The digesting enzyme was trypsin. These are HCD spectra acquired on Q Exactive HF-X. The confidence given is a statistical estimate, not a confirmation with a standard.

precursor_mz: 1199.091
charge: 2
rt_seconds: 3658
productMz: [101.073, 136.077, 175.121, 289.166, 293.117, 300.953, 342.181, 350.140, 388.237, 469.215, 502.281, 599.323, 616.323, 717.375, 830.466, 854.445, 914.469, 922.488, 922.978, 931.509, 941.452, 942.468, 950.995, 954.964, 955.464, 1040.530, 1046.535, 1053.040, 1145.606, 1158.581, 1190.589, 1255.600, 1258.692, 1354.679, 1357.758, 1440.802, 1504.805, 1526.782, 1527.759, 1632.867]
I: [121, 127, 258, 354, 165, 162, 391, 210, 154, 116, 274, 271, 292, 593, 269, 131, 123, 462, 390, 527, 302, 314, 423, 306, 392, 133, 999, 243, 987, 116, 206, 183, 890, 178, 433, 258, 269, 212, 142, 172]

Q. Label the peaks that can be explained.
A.
- y1 +R, 175.121
- y2 +N, 289.166
- y3 +V, 388.237
- y4 +N, 502.281
- y5 +N, 616.323
- y6 +T, 717.375
- y7 +L, 830.466
- y8 +T, 931.509
- y9 +D, 1046.535
- y10 +V, 1145.606
- y11 +I, 1258.692
- y12 +V, 1357.758
- y13 +M[+15.9949], 1504.805
- y15 +GA, 1632.867
- y17(2+) +PN, 922.488
- y18(2+) +G, 950.995
- y20(2+) +GF, 1053.040
- b2 +YE, 293.117
- b3 +G, 350.140
- y13-64, 1440.802
- precursor-17(2+), 1190.589
- imm Y, 136.077

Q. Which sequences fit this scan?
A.
1. YEGFGPNGAM[+15.9949]VIVDTLTNNVNR (0.90)

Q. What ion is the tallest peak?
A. The annotation at m/z 1046.535 is y9, which stands for the last 9 residues (DTLTNNVNR), charge 1+.